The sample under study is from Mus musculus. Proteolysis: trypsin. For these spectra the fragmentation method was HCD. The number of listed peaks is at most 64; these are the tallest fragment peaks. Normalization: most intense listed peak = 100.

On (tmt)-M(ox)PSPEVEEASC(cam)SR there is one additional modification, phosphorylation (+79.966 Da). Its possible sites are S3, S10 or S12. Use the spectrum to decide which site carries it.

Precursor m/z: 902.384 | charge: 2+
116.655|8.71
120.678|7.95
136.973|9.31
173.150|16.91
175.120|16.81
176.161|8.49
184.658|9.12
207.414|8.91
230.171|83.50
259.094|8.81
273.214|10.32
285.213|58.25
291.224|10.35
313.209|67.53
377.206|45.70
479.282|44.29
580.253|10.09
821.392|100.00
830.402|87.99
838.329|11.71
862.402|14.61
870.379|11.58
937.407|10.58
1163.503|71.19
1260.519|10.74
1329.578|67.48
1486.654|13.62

The site is S3, that is, (tmt)-M(ox)PS(ph)PEVEEASC(cam)SR. Looking at y5 at 580.253, y8 at 937.407 and y10 at 1163.503, the match is with S3, not with S10. For y5 at 580.253, y8 at 937.407 and y10 at 1163.503, S3 gives a match and placement on S12 gives none.

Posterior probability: 0.99
Interpreted peaks:
y1 175.120
whole tag 230.171
b1 377.206
y5 580.253
parent-CH4SO^2+ 870.379
y8 937.407
y10 1163.503
y12-H3PO4 1329.578